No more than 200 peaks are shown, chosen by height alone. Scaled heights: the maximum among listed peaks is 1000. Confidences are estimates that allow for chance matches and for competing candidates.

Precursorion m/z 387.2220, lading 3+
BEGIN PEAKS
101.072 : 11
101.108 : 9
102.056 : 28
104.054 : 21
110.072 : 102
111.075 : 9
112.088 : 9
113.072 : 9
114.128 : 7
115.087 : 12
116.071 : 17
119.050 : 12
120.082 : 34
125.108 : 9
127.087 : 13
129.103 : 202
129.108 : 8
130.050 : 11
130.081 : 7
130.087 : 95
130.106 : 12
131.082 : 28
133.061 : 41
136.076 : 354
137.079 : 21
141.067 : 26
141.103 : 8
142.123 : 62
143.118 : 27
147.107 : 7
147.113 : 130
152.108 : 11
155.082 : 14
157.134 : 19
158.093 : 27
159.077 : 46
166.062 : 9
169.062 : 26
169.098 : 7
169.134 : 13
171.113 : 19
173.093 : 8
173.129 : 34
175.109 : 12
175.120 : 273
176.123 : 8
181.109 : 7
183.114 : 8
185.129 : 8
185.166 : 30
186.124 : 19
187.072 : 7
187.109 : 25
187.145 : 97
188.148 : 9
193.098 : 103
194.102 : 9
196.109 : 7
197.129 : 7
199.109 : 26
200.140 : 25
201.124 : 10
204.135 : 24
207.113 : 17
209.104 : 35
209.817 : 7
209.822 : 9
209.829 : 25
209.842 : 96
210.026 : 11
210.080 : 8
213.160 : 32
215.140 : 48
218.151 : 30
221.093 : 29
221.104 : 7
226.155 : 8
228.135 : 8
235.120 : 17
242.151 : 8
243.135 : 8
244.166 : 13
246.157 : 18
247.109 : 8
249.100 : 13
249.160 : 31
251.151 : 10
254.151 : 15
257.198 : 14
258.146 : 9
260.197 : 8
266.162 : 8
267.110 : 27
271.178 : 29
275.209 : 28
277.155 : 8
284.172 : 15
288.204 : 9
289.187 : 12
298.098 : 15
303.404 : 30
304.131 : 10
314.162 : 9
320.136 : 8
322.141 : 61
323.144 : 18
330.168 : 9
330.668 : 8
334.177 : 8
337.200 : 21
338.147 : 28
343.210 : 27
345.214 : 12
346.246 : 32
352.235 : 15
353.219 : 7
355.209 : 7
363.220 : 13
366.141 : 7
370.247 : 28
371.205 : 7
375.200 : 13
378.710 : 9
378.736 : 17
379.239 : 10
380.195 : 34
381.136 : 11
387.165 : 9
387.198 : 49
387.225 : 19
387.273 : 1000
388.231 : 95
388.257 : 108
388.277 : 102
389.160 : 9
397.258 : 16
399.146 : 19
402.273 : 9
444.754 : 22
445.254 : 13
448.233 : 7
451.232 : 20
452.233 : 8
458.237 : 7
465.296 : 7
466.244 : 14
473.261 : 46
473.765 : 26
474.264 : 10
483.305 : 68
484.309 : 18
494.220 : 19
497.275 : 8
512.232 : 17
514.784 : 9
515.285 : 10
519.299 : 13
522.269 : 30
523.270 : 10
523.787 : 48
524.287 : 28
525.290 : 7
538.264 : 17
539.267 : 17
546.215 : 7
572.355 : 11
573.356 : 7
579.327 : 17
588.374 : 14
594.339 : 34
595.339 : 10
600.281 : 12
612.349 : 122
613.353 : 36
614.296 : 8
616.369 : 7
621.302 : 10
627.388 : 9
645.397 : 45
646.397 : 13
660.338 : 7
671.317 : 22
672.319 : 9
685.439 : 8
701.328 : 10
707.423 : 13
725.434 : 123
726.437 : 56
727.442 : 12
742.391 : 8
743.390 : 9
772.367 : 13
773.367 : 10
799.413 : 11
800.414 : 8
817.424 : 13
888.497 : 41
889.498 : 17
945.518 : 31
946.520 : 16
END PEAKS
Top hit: ITGYIEHAKK, confident, 99%
PTMs: none
Calculated mass: 1158.6397 Da
Precursor mass error: +3.8 ppm
Cleavages seen: 9 of 9
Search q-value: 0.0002
Protein match: Multifunctional fusion protein (P5CDh1, Q8T3P0)
Position in protein: 410-419
Species: Drosophila melanogaster
Order not shown by the fragments: none
Marked peaks:
- 101.108: imm(K)
- 102.056: imm(E)
- 110.072: imm(H)
- 111.075: imm(H)+i
- 129.103: y1-18
- 130.087: y1-17
- 136.076: imm(Y)
- 137.079: imm(Y)+i
- 147.113: y1
- 187.145: a2
- 188.148: a2+i
- 197.129: b2-18
- 215.140: b2
- 244.166: a3
- 254.151: b3-18
- 257.198: y2-18
- 275.209: y2
- 304.131: int(TGY-18)
- 320.136: int(EHA-18)
- 322.141: int(TGY)
- 323.144: int(TGY)+i
- 334.177: int(GYI)
- 337.200: int(HAK)
- 338.147: int(EHA)
- 346.246: y3
- 363.220: y6^2
- 380.195: int(IEH)
- 387.225: precursor^3
- 444.754: y7^2
- 445.254: y7^2+i
- 451.232: int(IEHA)
- 452.233: int(IEHA)+i
- 465.296: y4-18
- 466.244: int(EHAK)
- 473.261: y8^2
- 473.765: y8^2+i
- 474.264: y8^2+2i
- 483.305: y4
- 484.309: y4+i
- 514.784: y9-18^2
- 515.285: y9-18^2+i
- 523.787: y9^2
- 524.287: y9^2+i
- 594.339: y5-18
- 595.339: y5-18+i
- 612.349: y5
- 613.353: y5+i
- 707.423: y6-18
- 725.434: y6
- 726.437: y6+i
- 727.442: y6+2i
- 888.497: y7
- 889.498: y7+i
- 945.518: y8
- 946.520: y8+i

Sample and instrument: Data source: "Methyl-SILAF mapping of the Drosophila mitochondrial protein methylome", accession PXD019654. Sample species: Drosophila melanogaster. The protease here was trypsin. Precursor fragmentation: HCD.